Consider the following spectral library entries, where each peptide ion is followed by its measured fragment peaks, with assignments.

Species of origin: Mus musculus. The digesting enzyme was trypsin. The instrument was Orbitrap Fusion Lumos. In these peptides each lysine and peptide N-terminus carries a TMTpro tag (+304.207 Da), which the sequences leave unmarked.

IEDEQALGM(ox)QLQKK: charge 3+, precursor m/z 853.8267
[173.149, 71],
[230.170, 548],
[232.177, 67],
[248.194, 78],
[273.321, 54],
[275.279, 65],
[276.217, 110],
[305.214, 440] = cleaved tag,
[323.226, 105],
[388.287, 223],
[390.303, 224] = a1,
[396.209, 88],
[402.046, 59],
[418.299, 524] = b1,
[423.510, 59],
[451.320, 563] = y1,
[460.239, 64],
[478.699, 62],
[519.813, 68],
[522.355, 76],
[547.342, 205] = b2,
[573.216, 84],
[627.420, 76],
[662.368, 617] = b3,
[729.506, 164],
[763.415, 68] = a4,
[791.410, 249] = b4,
[793.544, 61],
[804.149, 67],
[808.437, 88],
[832.494, 233] = parent-CH4SO+++,
[839.544, 122],
[849.484, 85],
[883.621, 259] = y2,
[919.469, 312] = b5,
[970.649, 161],
[973.493, 68],
[990.507, 502] = b6,
[994.651, 128] = y3-NH3,
[1011.679, 385] = y3,
[1075.591, 82] = a7,
[1081.677, 105],
[1103.587, 370] = b7,
[1124.764, 119] = y4,
[1160.621, 118] = b8,
[1202.672, 95],
[1238.753, 153],
[1243.654, 101] = b9-CH4SO,
[1392.884, 292] = y7-CH4SO,
[1505.981, 90],
[1551.898, 108],
[1577.000, 93] = y9-CH4SO,
[1673.557, 76],
[1707.021, 214],
[1889.046, 65],
[1957.524, 65],
[2266.268, 68],
[2323.328, 78],
[2335.328, 120],
[2341.349, 712],
[2405.354, 320],
[2411.411, 223],
[2477.467, 113],
[2496.470, 1000]
Match confidence: 99%